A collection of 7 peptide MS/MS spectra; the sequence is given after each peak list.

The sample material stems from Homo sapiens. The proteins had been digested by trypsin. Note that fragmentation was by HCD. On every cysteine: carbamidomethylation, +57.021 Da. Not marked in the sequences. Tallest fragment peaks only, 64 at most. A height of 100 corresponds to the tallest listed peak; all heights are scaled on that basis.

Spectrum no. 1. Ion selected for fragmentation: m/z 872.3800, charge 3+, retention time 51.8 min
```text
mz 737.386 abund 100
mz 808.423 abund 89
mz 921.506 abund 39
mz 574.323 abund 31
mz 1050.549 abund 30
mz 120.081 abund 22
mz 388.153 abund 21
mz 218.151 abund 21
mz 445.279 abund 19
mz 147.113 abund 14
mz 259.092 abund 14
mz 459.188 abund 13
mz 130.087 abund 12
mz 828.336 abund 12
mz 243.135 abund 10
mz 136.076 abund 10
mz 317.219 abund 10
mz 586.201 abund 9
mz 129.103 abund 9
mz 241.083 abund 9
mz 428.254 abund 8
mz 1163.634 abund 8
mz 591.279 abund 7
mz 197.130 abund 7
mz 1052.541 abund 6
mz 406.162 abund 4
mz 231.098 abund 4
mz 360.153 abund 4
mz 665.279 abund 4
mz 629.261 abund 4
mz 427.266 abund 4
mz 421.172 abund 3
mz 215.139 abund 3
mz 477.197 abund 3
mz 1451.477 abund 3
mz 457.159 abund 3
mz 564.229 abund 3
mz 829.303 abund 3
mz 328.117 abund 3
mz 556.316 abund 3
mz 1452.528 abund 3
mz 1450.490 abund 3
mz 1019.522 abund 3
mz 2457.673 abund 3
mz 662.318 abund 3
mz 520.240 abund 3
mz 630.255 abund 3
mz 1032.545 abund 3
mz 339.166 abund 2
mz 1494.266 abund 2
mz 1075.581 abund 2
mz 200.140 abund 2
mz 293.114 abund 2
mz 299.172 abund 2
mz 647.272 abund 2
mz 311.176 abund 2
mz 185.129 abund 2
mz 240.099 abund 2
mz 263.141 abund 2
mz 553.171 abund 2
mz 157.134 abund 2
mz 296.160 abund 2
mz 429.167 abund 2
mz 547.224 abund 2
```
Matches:
1. (ac)-EEFASTCPDDEEIELAYEQVAK, high
Bond coverage: 10 of 21
Residues whose order the peaks leave open: E1-E12
Interpreted peaks: y1 at 147.11, y2 at 218.15, y3 at 317.22, y4 at 445.28, y5 at 574.32, y6 at 737.39, y7 at 808.42, y8 at 921.51, y9 at 1050.55, y10 at 1163.63, b12 at 1452.53, y1-H2O at 129.10, y1-NH3 at 130.09, y2-H2O at 200.14, y4-H2O at 427.27, y4-NH3 at 428.25, y5-H2O at 556.32, y9-H2O at 1032.55, int(LA-CO) at 157.13, int(LA) at 185.13, int(EI-CO) at 215.14, int(EE-CO) at 231.10, int(EE-H2O) at 241.08, int(EI) at 243.14, int(EE) at 259.09, int(YE) at 293.11, int(QVA) at 299.17, int(PDD) at 328.12, int(YEQ) at 421.17, int(PDDE) at 457.16, int(YEQV) at 520.24, int(PDDEE) at 586.20, imm. F at 120.08, imm. Y at 136.08

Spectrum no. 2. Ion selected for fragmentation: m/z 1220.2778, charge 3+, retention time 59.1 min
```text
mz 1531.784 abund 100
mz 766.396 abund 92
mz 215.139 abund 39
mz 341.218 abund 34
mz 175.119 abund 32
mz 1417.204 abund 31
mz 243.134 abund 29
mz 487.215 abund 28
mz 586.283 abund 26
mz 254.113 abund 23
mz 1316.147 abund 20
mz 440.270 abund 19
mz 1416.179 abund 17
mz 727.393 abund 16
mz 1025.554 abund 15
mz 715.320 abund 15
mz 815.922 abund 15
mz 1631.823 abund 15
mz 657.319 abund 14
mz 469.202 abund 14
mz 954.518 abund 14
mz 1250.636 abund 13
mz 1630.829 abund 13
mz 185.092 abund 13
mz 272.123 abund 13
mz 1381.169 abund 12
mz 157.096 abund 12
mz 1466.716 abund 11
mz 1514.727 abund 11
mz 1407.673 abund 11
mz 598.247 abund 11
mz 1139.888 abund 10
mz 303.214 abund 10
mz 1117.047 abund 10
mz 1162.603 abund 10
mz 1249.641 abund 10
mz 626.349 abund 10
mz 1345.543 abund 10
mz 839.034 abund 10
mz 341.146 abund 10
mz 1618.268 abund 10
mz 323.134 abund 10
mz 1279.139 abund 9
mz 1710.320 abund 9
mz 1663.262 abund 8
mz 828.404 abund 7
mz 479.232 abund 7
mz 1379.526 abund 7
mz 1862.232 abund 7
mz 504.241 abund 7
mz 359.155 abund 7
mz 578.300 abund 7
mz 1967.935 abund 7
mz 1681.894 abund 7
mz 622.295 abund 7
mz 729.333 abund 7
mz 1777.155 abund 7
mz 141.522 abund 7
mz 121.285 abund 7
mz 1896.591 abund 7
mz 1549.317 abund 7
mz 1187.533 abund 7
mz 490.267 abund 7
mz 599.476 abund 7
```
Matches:
1. IEPSSSQVAEGQTLDLNCVVPGQSHAQVTWHKR, high
Bond coverage: 15 of 32
Residues whose order the peaks leave open: I1-E2, P3-Q7, A9-E10, G11-V19, P21-Q23, Q27-V28
Interpreted peaks: y1 at 175.12, y2 at 303.21, y3 at 440.27, y4 at 626.35, y5 at 727.39, y7 at 954.52, y8 at 1025.55, y9 at 1162.60, y10 at 1249.64, y13 at 1531.78, y13^2+ at 766.40, y14 at 1630.83, y14^2+ at 815.92, y23^2+ at 1316.15, y25^2+ at 1416.18, b2 at 243.13, b7 at 729.33, b8 at 828.40, b28^2+ at 1466.72, y13-NH3 at 1514.73, y22-NH3^2+ at 1279.14, y25-NH3^2+ at 1407.67, a2 at 215.14, int(PS-CO) at 157.10, int(PS) at 185.09, int(PSS-H2O) at 254.11, int(PSS) at 272.12, int(PSSS) at 359.16, y10 isotope at 1250.64, y14 isotope at 1631.82

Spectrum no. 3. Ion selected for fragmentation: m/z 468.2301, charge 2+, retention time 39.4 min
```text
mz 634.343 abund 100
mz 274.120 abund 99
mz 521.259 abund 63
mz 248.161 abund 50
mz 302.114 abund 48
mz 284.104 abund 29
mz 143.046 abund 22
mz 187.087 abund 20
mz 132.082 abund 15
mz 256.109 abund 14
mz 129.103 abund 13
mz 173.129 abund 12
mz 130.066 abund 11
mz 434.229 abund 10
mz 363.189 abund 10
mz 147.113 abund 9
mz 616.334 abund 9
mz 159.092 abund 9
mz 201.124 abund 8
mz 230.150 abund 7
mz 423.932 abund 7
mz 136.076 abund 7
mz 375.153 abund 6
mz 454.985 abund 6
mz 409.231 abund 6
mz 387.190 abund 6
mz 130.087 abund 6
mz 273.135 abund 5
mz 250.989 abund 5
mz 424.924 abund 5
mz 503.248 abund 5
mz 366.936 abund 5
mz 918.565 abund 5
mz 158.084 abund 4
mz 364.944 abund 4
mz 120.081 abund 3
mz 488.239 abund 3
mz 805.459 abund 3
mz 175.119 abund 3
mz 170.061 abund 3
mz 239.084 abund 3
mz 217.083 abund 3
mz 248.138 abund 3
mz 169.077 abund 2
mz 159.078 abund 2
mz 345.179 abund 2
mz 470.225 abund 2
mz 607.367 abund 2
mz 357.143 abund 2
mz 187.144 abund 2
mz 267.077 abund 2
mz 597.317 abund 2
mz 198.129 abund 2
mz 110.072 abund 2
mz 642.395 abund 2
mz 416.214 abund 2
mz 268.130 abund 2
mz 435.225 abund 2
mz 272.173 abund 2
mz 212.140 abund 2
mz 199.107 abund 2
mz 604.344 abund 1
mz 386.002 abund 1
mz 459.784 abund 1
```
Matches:
1. N(deam)WLSADTK, very high
Bond coverage: 6 of 7
Residues whose order the peaks leave open: N1-W2
Interpreted peaks: y1 at 147.11, y2 at 248.16, y3 at 363.19, y4 at 434.23, y5 at 521.26, y6 at 634.34, b2 at 302.11, y1-H2O at 129.10, y1-NH3 at 130.09, y2-H2O at 230.15, y3-H2O at 345.18, y4-H2O at 416.21, y5-H2O at 503.25, y6-H2O at 616.33, b2-H2O at 284.10, a2 at 274.12, int(SA) at 159.08, int(LS-CO) at 173.13, int(LS) at 201.12, int(DT) at 217.08, int(SADT) at 375.15, int(LSAD) at 387.19, imm. W at 159.09

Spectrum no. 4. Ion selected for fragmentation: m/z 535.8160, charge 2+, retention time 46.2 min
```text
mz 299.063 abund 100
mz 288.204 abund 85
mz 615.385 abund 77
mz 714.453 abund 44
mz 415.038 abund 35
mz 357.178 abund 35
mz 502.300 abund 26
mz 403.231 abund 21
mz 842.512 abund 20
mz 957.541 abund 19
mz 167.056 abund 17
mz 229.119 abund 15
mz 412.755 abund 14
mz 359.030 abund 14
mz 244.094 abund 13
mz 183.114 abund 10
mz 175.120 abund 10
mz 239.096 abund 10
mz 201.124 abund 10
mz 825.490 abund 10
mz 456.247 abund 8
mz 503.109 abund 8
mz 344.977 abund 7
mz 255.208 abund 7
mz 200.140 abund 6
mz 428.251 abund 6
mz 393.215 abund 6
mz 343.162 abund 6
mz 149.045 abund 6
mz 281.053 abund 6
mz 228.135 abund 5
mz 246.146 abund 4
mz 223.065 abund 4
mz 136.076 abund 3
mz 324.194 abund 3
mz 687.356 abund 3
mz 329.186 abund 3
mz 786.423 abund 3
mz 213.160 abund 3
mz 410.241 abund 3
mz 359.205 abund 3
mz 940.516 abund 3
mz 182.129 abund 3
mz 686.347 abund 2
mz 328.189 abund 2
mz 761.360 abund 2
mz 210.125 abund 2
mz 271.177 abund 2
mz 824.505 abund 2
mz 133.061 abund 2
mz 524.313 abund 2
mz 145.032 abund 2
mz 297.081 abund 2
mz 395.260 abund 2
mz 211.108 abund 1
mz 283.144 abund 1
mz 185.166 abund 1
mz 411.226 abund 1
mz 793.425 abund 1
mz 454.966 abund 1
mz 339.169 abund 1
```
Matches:
1. LN(deam)QVLVDIR, very high
Bond coverage: 8 of 8
Residues whose order the peaks leave open: none
Interpreted peaks: y1 at 175.12, y2 at 288.20, y3 at 403.23, y4 at 502.30, y5 at 615.39, y6 at 714.45, y7 at 842.51, y8 at 957.54, b2 at 229.12, b3 at 357.18, b4 at 456.25, y2-NH3 at 271.18, y7-H2O at 824.51, y7-NH3 at 825.49, y7-H2O^2+ at 412.76, y8-NH3 at 940.52, b2-H2O at 211.11, b3-H2O at 339.17, a2 at 201.12, a3 at 329.19, a4 at 428.25, int(VL-CO) at 185.17, int(QV-CO) at 200.14, int(VL) at 213.16, int(QV) at 228.14, int(N(deam)Q) at 244.09, int(LVD) at 328.19, int(N(deam)QV) at 343.16

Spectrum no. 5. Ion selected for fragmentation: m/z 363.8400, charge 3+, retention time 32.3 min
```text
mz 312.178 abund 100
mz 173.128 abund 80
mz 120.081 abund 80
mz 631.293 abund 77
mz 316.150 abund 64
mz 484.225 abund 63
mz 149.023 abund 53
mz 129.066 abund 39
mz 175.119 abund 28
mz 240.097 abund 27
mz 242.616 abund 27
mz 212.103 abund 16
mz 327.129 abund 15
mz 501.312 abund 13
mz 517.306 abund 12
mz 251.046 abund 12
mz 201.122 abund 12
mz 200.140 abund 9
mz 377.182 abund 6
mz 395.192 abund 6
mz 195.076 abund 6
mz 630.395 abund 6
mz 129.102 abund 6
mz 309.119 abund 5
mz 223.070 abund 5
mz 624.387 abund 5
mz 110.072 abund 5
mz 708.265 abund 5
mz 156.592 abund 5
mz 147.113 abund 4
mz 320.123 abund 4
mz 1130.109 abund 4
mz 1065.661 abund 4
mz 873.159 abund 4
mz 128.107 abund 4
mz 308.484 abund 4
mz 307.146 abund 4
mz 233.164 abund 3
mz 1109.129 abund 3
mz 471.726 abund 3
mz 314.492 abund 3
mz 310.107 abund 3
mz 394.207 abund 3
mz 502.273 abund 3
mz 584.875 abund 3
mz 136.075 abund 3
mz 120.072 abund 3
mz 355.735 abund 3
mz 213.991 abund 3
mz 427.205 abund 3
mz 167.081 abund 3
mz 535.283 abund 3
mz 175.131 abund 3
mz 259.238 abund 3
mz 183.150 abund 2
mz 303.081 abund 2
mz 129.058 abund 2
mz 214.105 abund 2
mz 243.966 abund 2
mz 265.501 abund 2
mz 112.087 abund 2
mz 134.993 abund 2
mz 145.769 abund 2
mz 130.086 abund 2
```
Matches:
1. EQSIFGDHR picked at isotope +1, high
Bond coverage: 5 of 8
Residues whose order the peaks leave open: E1-I4
Interpreted peaks: y1 at 175.12, y2 at 312.18, y2^2+ at 156.59, y3 at 427.21, y3^2+ at 214.11, y4 at 484.23, y4^2+ at 242.62, y5 at 631.29, y5^2+ at 316.15, y5-H2O^2+ at 307.15, y8-NH3^2+ at 471.73, b2-H2O at 240.10, b3-H2O at 327.13, int(SI-CO) at 173.13, int(SI) at 201.12, int(FGD) at 320.12, imm. H at 110.07, imm. R-NH3 at 112.09, imm. F at 120.08

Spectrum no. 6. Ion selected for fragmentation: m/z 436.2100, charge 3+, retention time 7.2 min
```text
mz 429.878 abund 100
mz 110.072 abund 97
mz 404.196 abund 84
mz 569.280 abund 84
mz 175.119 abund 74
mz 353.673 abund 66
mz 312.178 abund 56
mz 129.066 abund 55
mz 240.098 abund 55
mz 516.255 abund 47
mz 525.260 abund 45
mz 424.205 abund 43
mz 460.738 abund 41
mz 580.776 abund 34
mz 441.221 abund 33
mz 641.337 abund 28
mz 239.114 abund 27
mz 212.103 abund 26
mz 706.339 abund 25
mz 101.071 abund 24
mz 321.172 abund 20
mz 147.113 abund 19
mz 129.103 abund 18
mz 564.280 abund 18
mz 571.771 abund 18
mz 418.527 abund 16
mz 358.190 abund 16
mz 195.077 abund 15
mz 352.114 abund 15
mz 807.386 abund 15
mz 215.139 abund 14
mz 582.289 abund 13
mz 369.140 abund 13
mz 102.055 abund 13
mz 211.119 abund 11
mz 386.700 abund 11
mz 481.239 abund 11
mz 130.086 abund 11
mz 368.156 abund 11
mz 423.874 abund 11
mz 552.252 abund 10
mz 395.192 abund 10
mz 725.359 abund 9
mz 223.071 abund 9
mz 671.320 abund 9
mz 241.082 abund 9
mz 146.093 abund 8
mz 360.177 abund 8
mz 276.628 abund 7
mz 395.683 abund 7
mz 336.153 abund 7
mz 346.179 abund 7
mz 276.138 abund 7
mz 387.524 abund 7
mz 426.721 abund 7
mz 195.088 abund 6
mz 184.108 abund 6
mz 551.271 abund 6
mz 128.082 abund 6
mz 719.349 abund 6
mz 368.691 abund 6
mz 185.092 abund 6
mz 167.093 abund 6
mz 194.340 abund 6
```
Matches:
1. QQELTHQEHR picked at isotope +1, high
Bond coverage: 8 of 9
Residues whose order the peaks leave open: none
Interpreted peaks: y1 at 175.12, y2 at 312.18, y3 at 441.22, y4 at 569.28, y5 at 706.34, y5^2+ at 353.67, y6 at 807.39, y6^2+ at 404.20, y7^2+ at 460.74, y8^2+ at 525.26, y4-H2O at 551.27, y4-NH3 at 552.25, y4-H2O^2+ at 276.14, y4-NH3^2+ at 276.63, y6-H2O^2+ at 395.19, y6-NH3^2+ at 395.68, y8-H2O^2+ at 516.26, y9-NH3^2+ at 580.78, b2-H2O at 239.11, b2-NH3 at 240.10, b3-H2O at 368.16, b3-NH3 at 369.14, b4-H2O at 481.24, b5-H2O at 582.29, b6-H2O at 719.35, b6-H2O^2+ at 360.18, b7-H2O^2+ at 424.21, a1 at 101.07, precursor-H2O^3+ at 429.88, int(LT) at 215.14, imm. E at 102.06, imm. H at 110.07

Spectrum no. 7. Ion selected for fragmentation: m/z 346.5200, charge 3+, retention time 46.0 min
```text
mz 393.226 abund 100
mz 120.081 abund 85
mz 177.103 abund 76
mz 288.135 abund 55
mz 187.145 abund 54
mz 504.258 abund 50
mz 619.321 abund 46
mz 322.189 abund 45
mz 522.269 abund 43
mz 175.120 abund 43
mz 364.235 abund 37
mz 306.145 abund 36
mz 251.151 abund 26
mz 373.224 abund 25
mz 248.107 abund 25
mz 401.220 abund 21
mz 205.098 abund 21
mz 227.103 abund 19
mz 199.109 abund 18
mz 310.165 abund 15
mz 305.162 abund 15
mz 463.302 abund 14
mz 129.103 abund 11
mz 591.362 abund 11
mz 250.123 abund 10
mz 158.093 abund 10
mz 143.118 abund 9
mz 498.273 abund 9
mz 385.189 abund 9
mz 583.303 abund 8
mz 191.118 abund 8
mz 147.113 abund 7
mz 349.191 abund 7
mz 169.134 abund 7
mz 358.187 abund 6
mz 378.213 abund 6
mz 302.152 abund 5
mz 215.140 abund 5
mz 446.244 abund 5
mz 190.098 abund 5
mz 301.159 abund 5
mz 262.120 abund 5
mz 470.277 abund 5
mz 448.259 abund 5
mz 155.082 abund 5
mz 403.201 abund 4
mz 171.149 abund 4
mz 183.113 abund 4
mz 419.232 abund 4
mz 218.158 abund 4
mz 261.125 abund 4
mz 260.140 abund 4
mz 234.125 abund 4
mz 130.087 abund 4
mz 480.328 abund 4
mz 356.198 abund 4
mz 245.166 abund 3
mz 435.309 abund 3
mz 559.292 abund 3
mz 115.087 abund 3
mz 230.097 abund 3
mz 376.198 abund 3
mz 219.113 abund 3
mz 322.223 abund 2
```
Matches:
1. GFTIPEAFR, very high
Bond coverage: 7 of 8
Residues whose order the peaks leave open: G1-F2
Interpreted peaks: y1 at 175.12, y2 at 322.19, y3 at 393.23, y4 at 522.27, y5 at 619.32, y5^2+ at 310.17, b2 at 205.10, b3 at 306.15, b4 at 419.23, y1-NH3 at 158.09, y2-NH3 at 305.16, y3-NH3 at 376.20, y4-H2O at 504.26, y5-H2O^2+ at 301.16, b3-H2O at 288.14, b4-H2O at 401.22, b5-H2O at 498.27, a2 at 177.10, int(TI-CO) at 187.15, int(AF-CO) at 191.12, int(PE-CO) at 199.11, int(TI) at 215.14, int(AF) at 219.11, int(PE) at 227.10, imm. F at 120.08